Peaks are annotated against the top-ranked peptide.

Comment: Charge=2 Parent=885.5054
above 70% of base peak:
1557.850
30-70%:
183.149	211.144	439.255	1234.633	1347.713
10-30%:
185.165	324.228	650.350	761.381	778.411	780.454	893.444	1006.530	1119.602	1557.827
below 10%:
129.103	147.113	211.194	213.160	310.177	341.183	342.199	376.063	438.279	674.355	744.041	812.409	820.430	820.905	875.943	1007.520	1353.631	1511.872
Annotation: 147.113 = y1 | 310.177 = y2 | 438.279 = y3 | 650.350 = y5 | 778.411 = y6 | 893.444 = y7 | 1006.530 = y8 | 1119.602 = y9 | 1234.633 = y10 | 1347.713 = y11 | 674.355 = y11^2+ | 1557.850 = y13 | 213.160 = b2 | 129.103 = y1-H2O | 761.381 = y6-NH3 | 185.165 = a2 | 183.149 = int. PL-CO | 211.144 = int. PL | 324.228 = int. PLI | 341.183 = int. PDK | 439.255 = int. PLID
Call: LVPLIDILDQPDKYK
Posterior probability: 99%
PTMs: none
Formula: C83H136N18O24
Precursor mass error: -0.7 ppm
Intensity explained: 84%
Bond coverage: 11 of 14
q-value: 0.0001
Precursor neutral mass: 1768.996 Da
Residues the ladder does not order: L1-V2, P3-L4, P11-D12

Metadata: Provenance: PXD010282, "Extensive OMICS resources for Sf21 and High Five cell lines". Species in the dataset: Spodoptera frugiperda and Trichoplusia ni. The protease used was trypsin. Multiply charged fragments may be listed at their singly charged m/z, since the data were charge-deconvoluted.